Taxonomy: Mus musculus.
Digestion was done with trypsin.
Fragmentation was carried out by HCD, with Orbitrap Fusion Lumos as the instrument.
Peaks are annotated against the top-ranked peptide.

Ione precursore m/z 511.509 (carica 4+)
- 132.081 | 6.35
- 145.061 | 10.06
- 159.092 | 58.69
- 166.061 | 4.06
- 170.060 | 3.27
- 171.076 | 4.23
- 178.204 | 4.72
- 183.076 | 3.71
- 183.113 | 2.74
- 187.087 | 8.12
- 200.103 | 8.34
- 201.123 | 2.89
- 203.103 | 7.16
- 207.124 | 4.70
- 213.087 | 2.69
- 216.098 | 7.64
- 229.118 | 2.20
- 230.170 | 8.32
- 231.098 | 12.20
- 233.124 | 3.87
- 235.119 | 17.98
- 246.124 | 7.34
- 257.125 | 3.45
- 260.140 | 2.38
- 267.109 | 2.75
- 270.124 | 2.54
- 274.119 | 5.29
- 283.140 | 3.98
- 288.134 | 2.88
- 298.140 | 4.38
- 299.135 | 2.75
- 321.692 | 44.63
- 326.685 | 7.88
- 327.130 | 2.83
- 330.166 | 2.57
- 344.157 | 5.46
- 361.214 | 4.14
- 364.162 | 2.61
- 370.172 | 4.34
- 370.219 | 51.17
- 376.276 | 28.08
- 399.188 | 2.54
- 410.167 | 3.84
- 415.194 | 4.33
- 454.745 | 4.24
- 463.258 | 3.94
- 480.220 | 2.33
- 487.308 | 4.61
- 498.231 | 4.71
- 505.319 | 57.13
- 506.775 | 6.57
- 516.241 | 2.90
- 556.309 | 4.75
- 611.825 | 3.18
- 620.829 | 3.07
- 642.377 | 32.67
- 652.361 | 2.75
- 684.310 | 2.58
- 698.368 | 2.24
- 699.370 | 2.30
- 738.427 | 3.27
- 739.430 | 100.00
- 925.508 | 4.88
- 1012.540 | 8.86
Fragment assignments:
y1	376.276
y2	505.319
y3	642.377
y3^2	321.692
y4	739.430
y4^2	370.219
y5	925.508
y5^2	463.258
y6	1012.540
y6^2	506.775
y7^2	556.309
y8^2	620.829
b2	145.061
b3	216.098
b4	344.157
b5	415.194
b6	516.241
y2-H2O	487.308
y4-H2O^2	361.214
y5-NH3^2	454.745
y8-H2O^2	611.825
b4-NH3	327.130
b6-H2O	498.231
b7-H2O	684.310
int AQ	200.103
int EV-CO	201.123
int TE-CO	203.103
int PH-CO	207.124
int TE-H2O	213.087
int EV	229.118
int TE	231.098
int PH	235.119
int SW-CO	246.124
int GAQ	257.125
int TW-CO	260.140
int HE	267.109
int TW-H2O	270.124
int SW	274.119
int TW	288.134
int TEV	330.166
int PHE	364.162
imm W	159.092
whole tag	230.170
Rank 1: SGAQATWTEVSWPHEK(tmt)
Probability: 0.99
Mods: a TMT 6/10/11-plex tag on K16
Formula: C89[13C]4H136N23[15N]O28
Calculated monoisotopic mass: 2042.0060 Da
Intensity explained: 87%
Cleavages seen: 13 of 15
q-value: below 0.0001
Taxon: Mus musculus
Neutral mass: 2042.007 Da
Order not fixed by the main ion series: S1-G2, W7-T8